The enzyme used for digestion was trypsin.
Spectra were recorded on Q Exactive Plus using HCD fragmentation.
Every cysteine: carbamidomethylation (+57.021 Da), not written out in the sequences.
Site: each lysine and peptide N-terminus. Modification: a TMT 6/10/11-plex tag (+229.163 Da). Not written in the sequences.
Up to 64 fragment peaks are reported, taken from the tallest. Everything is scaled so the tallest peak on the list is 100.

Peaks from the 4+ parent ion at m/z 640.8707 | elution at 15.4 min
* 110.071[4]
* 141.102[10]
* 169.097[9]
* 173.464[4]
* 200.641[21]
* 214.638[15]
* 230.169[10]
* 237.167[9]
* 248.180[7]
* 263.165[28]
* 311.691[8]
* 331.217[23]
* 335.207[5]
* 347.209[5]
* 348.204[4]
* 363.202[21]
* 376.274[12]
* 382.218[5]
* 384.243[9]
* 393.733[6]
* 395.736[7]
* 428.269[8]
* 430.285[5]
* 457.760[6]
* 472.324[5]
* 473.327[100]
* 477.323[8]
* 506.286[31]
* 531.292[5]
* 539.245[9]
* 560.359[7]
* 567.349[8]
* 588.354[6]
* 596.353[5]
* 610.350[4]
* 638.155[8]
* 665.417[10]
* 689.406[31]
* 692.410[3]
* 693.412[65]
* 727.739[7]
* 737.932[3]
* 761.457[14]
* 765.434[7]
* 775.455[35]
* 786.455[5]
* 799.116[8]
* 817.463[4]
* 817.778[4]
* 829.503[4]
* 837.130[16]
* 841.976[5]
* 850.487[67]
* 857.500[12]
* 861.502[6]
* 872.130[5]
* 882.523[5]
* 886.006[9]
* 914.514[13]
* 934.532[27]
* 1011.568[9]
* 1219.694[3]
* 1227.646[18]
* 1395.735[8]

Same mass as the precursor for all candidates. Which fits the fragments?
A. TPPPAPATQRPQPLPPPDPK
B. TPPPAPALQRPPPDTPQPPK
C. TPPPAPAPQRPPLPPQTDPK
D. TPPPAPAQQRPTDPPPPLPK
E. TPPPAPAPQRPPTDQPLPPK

C - TPPPAPAPQRPPLPPQTDPK.

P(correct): 99%
Labelled peaks: internal PA-CO at 141.102, internal PA at 169.097, intact tag at 230.169, y2^2 at 237.167, b1 at 331.217, internal PPPA at 363.202, y1 at 376.274, internal PQR at 382.218, b2 at 428.269, y6^2 at 457.760, y2 at 473.327, y7^2 at 506.286, internal PPPAPA at 531.292, internal PPQTD at 539.245, y3 at 588.354, a5 at 665.417, y4 at 689.406, b5 at 693.412, y11^2 at 737.932, b13^2 at 775.455, y5 at 817.463, y13-NH3^2 at 841.976, y13^2 at 850.487, b7 at 861.502, y14^2 at 886.006, y6 at 914.514, y15^2 at 934.532, y7 at 1011.568